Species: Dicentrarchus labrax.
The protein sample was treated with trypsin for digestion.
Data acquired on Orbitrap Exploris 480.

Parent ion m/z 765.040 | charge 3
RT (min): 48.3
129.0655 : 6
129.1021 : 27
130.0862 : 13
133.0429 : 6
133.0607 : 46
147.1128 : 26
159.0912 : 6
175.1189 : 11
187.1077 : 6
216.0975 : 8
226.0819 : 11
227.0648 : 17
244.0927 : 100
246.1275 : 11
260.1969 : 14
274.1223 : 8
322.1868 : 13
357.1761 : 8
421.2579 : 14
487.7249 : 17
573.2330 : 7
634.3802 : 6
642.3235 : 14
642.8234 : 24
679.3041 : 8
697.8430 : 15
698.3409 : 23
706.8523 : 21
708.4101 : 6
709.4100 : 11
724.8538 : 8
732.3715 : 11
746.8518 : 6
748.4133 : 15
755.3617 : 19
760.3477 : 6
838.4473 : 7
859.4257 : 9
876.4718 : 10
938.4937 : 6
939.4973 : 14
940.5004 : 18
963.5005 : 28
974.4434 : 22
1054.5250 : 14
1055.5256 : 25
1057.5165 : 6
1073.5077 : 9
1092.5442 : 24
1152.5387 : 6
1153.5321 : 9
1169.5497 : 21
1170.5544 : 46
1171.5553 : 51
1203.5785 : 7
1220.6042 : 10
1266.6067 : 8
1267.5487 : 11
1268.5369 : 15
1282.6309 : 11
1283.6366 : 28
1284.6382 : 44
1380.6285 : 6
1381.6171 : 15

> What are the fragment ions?
175.12 [y1+ +R] | 322.19 [y2+ +F] | 421.26 [y3+ +V] | 748.41 [y6+ +NNV] | 876.47 [y7+ +Q] | 963.50 [y8+ +S] | 1092.54 [y9+ +E] | 1220.60 [y10+ +Q] | 274.12 [b2+ +C[+57.0215]L] | 760.35 [b6+] | 859.43 [b7+ +V] | 974.44 [b8+ +D] | 487.72 [b8++] | 1073.51 [b9+ +V] | 1203.58 [y10-NH3+] | 133.04 [a1+] | 246.13 [a2+] | 357.18 [internal VQE] | 573.23 [internal PC[+57.0215]TVD]

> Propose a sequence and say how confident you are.
1. C[+57.0215]LKPC[+57.0215]TVDVQESQNNVVFR | very high

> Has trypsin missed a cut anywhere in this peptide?
None present.

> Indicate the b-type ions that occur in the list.
b2, b6, b7, b8 and b9.

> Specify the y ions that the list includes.
y1, y2, y3, y6, y7, y8, y9 and y10.